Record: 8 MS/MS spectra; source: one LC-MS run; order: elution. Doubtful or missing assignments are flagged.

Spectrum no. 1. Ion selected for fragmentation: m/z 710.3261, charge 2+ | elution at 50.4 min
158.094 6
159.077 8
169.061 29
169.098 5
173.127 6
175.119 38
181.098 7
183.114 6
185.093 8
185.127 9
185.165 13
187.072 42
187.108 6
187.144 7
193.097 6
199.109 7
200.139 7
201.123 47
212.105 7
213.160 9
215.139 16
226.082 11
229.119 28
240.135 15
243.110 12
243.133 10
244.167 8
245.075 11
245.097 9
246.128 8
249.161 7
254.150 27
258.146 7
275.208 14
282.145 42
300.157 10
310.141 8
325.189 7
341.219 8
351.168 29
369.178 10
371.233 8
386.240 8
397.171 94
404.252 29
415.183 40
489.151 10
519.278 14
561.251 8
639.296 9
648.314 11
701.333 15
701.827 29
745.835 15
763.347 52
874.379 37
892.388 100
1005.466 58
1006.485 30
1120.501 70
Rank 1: no confident match

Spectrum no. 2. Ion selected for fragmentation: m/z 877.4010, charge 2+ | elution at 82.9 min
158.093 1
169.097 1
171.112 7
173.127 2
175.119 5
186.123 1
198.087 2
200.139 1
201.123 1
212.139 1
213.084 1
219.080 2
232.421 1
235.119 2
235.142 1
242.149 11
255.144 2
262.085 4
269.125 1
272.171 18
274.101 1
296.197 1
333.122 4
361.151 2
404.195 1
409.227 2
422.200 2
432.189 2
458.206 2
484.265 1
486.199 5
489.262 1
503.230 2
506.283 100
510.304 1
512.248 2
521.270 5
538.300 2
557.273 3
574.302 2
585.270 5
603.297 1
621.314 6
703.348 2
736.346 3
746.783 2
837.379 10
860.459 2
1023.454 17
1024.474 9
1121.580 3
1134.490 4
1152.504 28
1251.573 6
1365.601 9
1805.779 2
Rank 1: WAMNVEWTDDPHPR
Confidence: 0.90
Other contenders: none
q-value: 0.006
Assigned peaks: {"y1": 175.12, "y2": 272.17, "y3": 409.23, "y4": 506.28, "y5": 621.31, "y6": 736.35, "y7": 837.38, "y8": 1023.45, "y9": 1152.50, "y10": 1251.57, "y11": 1365.60, "y1-NH3": 158.09, "y2-NH3": 255.14, "y4-NH3": 489.26, "y5-H2O": 603.30, "y8-H2O++": 503.23, "y9-H2O": 1134.49, "int(PH)": 235.12}

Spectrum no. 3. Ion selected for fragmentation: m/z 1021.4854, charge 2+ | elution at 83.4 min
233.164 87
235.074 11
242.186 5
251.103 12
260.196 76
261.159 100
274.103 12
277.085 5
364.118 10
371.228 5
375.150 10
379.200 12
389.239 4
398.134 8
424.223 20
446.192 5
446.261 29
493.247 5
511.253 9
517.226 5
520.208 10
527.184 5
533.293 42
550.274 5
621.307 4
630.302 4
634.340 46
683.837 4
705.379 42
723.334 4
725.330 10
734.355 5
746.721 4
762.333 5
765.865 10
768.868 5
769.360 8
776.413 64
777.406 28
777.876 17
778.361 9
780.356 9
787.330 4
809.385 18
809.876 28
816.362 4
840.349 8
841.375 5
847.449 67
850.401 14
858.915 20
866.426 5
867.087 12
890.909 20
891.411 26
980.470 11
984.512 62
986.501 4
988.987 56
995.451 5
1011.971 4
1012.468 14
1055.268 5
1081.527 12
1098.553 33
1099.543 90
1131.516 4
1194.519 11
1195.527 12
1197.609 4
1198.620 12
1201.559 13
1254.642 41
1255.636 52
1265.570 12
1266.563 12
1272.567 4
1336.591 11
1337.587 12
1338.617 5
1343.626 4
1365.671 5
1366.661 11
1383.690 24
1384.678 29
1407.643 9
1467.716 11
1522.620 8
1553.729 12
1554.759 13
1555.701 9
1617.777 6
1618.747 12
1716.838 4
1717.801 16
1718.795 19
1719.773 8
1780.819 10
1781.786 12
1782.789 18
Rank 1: FLYSM[Oxidation]EGVNHAAATSGEIK with an M+1 precursor
Confidence: 0.90
Other contenders: none
Assigned peaks: {"y2": 260.20, "y3": 389.24, "y4": 446.26, "y5": 533.29, "y6": 634.34, "y7": 705.38, "y8": 776.41, "y9": 847.45, "y10": 984.51, "y11": 1098.55, "y12": 1197.61, "y13": 1254.64, "y14": 1383.69, "y15++": 765.87, "y16": 1617.78, "y16++": 809.39, "y17": 1780.82, "y17++": 890.91, "b2": 261.16, "b3": 424.22, "b4": 511.25, "b6": 787.33, "b10": 1194.52, "b11": 1265.57, "b12": 1336.59, "b13": 1407.64, "b17": 1781.79, "y2-H2O": 242.19, "y3-H2O": 371.23, "y11-NH3": 1081.53, "y14-H2O": 1365.67, "y14-NH3": 1366.66, "y14-NH3++": 683.84, "y17-CH4SO++": 858.92, "b4-H2O": 493.25, "b6-CH4SO": 723.33, "b7-CH4SO": 780.36, "b11-CH4SO": 1201.56, "a2": 233.16, "p-CH4SO++": 988.99, "p-H2O++": 1011.97, "p-NH3++": 1012.47, "int(SM[Oxidation])": 235.07, "int(YS)": 251.10, "int(SGE)": 274.10, "int(M[Oxidation]E)": 277.09, "int(SM[Oxidation]E)": 364.12, "int(TSGE)": 375.15, "int(YSM[Oxidation]E)": 527.18, "y17++ 13C": 891.41, "b10 13C": 1195.53, "y12 13C": 1198.62, "y13 13C": 1255.64, "b11 13C": 1266.56, "b12 13C": 1337.59, "b17 13C": 1782.79}

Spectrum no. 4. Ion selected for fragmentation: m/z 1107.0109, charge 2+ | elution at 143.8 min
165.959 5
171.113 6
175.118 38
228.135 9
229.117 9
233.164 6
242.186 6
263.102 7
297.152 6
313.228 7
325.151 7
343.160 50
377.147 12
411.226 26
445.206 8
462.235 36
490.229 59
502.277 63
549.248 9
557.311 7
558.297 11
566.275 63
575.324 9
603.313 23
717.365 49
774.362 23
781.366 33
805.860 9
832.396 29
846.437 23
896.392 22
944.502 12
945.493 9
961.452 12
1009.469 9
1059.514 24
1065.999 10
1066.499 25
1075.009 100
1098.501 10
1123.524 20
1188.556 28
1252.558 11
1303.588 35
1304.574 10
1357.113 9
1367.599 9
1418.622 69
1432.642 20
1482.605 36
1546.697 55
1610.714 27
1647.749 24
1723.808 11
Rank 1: GGLDFLKDDENIN[Deamidated]SQPFM[Oxidation]R
Confidence: 0.80
Other contenders: GGLDFLKDDENIN[Deamidated]SQP[Oxidation]FMR, 0.15
Assigned peaks, assuming the first: {"y1": 175.12, "y4": 566.28, "y6": 781.37, "y7": 896.39, "y8": 1009.47, "y9": 1123.52, "y10": 1252.56, "y11": 1367.60, "y12": 1482.61, "y13": 1610.71, "y13++": 805.86, "y14": 1723.81, "b3": 228.14, "b4": 343.16, "b5": 490.23, "b6": 603.31, "b8": 846.44, "b9": 961.45, "b13": 1432.64, "b15": 1647.75, "y4-CH4SO": 502.28, "y4-NH3": 549.25, "y6-CH4SO": 717.37, "y7-CH4SO": 832.40, "y10-CH4SO": 1188.56, "y11-CH4SO": 1303.59, "y12-CH4SO": 1418.62, "b4-H2O": 325.15, "a5": 462.24, "p-CH4SO++": 1075.01, "p-NH3++": 1098.50, "int(GL)": 171.11, "int(LD)": 229.12, "int(LK)": 242.19, "int(DF)": 263.10}

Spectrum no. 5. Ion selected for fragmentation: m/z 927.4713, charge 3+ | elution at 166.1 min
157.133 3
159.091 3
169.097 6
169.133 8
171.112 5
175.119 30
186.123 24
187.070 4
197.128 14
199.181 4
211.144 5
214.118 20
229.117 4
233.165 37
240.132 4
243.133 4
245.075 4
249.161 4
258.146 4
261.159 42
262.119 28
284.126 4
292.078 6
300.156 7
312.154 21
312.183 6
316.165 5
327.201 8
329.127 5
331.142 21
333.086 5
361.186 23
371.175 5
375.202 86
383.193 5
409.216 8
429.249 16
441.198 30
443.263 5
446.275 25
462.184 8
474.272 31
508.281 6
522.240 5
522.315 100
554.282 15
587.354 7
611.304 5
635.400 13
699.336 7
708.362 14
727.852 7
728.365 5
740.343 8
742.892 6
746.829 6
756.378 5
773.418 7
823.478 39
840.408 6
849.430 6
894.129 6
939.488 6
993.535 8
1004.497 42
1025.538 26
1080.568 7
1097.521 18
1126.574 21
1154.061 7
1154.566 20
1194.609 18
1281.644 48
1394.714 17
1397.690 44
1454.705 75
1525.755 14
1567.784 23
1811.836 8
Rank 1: IFNVLGEPVDELGPC[Propionamide]TSDSTLPIHR
Confidence: 0.75
Other contenders: none
Assigned peaks: {"y1": 175.12, "y2": 312.18, "y4": 522.32, "y5": 635.40, "y7": 823.48, "y9": 1025.54, "y10": 1126.57, "y12": 1397.69, "y12++": 699.34, "y13": 1454.71, "y13++": 727.85, "y14": 1567.78, "y16": 1811.84, "y18++": 1004.50, "y20++": 1097.52, "y21++": 1154.06, "b2": 261.16, "b3": 375.20, "b4": 474.27, "b5": 587.35, "b7": 773.42, "y15-NH3++": 840.41, "y22-H2O++": 1194.61, "a2": 233.17, "a4": 446.28, "int(PV-CO)": 169.13, "int(LG)": 171.11, "int(NV-CO)": 186.12, "int(GE)": 187.07, "int(PV)": 197.13, "int(LP)": 211.14, "int(NV)": 214.12, "int(EL)": 243.13, "int(DE)": 245.08, "int(FN)": 262.12, "int(GEP)": 284.13, "int(LGE)": 300.16, "int(PVD)": 312.15, "int(NVL)": 327.20, "int(GPC[Propionamide])": 329.13, "int(FNV)": 361.19, "int(GEPV)": 383.19, "int(EPVD)": 441.20, "int(PVDEL)": 554.28, "int(PVDELG)": 611.30}

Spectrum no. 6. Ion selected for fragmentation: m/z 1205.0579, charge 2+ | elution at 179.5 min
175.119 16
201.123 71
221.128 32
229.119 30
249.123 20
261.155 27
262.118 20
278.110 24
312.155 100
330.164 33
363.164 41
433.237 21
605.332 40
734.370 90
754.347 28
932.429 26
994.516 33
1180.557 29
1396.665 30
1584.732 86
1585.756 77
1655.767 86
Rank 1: no peptide assigned

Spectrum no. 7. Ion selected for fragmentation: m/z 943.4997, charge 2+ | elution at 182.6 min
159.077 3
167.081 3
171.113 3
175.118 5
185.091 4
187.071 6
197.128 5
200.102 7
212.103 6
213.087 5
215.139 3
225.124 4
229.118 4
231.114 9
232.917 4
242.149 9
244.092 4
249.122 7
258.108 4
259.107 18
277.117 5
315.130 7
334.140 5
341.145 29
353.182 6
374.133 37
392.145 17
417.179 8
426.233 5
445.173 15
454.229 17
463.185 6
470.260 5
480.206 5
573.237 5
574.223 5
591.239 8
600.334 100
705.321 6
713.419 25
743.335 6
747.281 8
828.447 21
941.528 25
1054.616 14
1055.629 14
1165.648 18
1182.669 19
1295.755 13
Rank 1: unknown

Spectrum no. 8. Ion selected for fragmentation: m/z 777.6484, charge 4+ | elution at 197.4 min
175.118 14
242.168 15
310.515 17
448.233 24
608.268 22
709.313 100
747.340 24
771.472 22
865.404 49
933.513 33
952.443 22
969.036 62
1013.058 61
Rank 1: TLKLANPTFGDLNHLISATM[Oxidation]SGVTC[Carbamidomethyl]C[Carbamidomethyl]LR with an M+1 precursor
Confidence: 0.25
Other contenders: TLKLTTPTFGDLNHLVAAVM[Oxidation]SATTC[Carbamidomethyl]C[Carbamidomethyl]LR, 0.25; TLKLANP[Oxidation]TFGDLNHLISATMSGVTC[Carbamidomethyl]C[Carbamidomethyl]LR with an M+1 precursor, 0.05
Assigned peaks, assuming the first: {"y1": 175.12, "y3": 448.23, "y4": 608.27, "y5": 709.31, "y7": 865.40, "y8": 952.44}

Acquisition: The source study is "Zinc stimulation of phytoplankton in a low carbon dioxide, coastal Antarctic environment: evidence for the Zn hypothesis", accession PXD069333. Enzymatic digestion was performed using trypsin. Measured on Orbitrap Fusion.